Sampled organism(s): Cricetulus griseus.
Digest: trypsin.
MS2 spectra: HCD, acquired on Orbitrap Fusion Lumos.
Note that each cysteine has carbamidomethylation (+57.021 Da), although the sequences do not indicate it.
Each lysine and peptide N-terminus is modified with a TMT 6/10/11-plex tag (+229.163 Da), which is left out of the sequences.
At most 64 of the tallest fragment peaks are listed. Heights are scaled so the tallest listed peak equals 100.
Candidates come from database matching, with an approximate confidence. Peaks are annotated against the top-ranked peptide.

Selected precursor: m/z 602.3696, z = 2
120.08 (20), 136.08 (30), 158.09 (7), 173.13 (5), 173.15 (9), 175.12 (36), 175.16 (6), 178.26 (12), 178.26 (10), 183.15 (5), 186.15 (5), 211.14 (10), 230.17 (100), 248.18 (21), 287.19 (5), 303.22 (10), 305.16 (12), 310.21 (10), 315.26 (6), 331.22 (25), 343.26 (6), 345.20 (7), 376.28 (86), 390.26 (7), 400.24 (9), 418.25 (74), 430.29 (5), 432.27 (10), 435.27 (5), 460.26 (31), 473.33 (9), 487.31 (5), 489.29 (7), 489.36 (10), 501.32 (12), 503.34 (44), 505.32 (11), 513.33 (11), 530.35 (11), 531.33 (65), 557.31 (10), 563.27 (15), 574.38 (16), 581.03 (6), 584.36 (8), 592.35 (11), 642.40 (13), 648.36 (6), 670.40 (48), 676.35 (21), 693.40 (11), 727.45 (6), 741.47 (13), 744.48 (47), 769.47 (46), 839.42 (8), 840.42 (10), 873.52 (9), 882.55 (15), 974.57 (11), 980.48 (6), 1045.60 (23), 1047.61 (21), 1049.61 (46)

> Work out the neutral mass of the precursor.
Evaluating 2 × (m/z − 1.00728) gives 1202.725 Da.

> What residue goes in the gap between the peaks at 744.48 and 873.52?
The gap equals 129.04 and corresponds to glutamate (E), which has a residue mass of 129.04.

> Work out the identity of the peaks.
120.08: immonium F; 158.09: y1-NH3; 175.12: y1; 230.17: whole tag; 303.22: a1; 305.16: y2-NH3; 310.21: internal-PLV; 331.22: b1; 418.25: y3-NH3; 432.27: a2; 435.27: y3; 460.26: b2; 557.31: b3; 642.40: a4; 670.40: b4; 727.45: y6-NH3; 741.47: a5; 744.48: y6; 769.47: b5; 873.52: y7; 882.55: b6

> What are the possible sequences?
TEPLVLFR (confident)

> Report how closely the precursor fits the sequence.
Error +1.7 ppm vs. calculated m/z 602.3686.

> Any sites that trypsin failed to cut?
Missed sites: 0.